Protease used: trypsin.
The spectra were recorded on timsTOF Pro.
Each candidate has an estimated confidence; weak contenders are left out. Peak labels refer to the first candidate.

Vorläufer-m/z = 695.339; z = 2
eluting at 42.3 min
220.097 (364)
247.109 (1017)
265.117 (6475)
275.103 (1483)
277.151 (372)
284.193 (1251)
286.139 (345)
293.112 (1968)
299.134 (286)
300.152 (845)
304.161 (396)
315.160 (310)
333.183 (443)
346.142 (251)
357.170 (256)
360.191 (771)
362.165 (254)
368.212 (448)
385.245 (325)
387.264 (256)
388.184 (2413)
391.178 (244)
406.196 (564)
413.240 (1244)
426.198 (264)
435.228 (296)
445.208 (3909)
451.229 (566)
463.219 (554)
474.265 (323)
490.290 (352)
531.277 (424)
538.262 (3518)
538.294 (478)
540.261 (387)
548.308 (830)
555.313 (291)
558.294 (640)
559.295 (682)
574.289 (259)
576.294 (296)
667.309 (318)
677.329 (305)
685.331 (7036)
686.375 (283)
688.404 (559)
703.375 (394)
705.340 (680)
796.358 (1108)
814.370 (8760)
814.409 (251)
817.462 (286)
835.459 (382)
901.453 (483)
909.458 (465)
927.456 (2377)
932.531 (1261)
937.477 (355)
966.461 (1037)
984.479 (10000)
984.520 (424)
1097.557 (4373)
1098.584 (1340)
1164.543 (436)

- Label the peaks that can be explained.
  304.161 y2 | 451.229 y3 | 538.262 y4 | 685.331 y5 | 814.370 y6 | 927.456 y7 | 984.479 y8 | 1097.557 y9 | 293.112 b2 | 406.196 b3 | 463.219 b4 | 576.294 b5 | 705.340 b6 | 667.309 y5-H2O | 796.358 y6-H2O | 966.461 y8-H2O | 275.103 b2-H2O | 388.184 b3-H2O | 445.208 b4-H2O | 558.294 b5-H2O | 265.117 a2 | 548.308 a5 | 300.152 internal-GLE | 413.240 internal-LGLE

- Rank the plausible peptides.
  EYLGLEFSFER (confidence 99%)

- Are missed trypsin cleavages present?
  None present.